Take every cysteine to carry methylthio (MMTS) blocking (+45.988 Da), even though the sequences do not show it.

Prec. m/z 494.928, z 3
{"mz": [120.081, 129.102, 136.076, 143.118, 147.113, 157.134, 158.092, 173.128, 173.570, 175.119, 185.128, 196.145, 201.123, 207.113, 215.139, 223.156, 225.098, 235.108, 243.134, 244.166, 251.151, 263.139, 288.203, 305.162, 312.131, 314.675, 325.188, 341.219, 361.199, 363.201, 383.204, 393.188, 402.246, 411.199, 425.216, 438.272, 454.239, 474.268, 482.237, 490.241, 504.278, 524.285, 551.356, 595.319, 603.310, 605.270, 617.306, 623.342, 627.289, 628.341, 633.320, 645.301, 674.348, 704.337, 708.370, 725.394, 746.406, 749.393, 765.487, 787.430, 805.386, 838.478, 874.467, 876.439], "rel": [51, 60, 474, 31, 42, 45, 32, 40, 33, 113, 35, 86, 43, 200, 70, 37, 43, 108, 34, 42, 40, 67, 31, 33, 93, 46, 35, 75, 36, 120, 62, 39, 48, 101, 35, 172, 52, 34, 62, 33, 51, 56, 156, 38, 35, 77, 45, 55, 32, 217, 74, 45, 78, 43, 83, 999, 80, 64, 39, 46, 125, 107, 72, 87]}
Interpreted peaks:
y6+ 725.394
Imm-Y 136.076
y5+ 628.341
a2+ 207.113
y6++ 363.201
y1+ 175.119
b2+ 235.108
y7+ 838.478
internal VSSH 411.199
internal SSH 312.131
y6-NH3+ 708.370
y3+ 402.246
y5++ 314.675
a6+ 617.306
b6+ 645.301
internal SH 225.098
internal HI 251.151
internal HI-CO 223.156
internal SSHI 425.216
y1-NH3+ 158.092
b6-H2O+ 627.289
y2+ 288.203
Best hit: YAVSSHIPPENIR
Probability: 0.99
Modifications: none
Molecular formula: C66H103N19O20
Monoisotopic mass: 1481.7627 Da
Share of listed intensity explained: 55%
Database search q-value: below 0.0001
Source protein: Predicted gene 5938 (Gm5938, A2AEN9)
Location: 141-153
Protein's organism: Mus musculus

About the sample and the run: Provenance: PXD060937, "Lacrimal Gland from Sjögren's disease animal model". In terms of species, the sample is from Mus musculus. Experimental condition: material: lacrimal gland; strain: NOR/LtJ (NOD-derived); health: Sjögren's disease model (dry eye); time: 38 weeks of age; extract: urea lysate, S-Trap tryptic digest. Proteolysis was carried out with trypsin. Measured on Orbitrap Fusion ETD (HCD).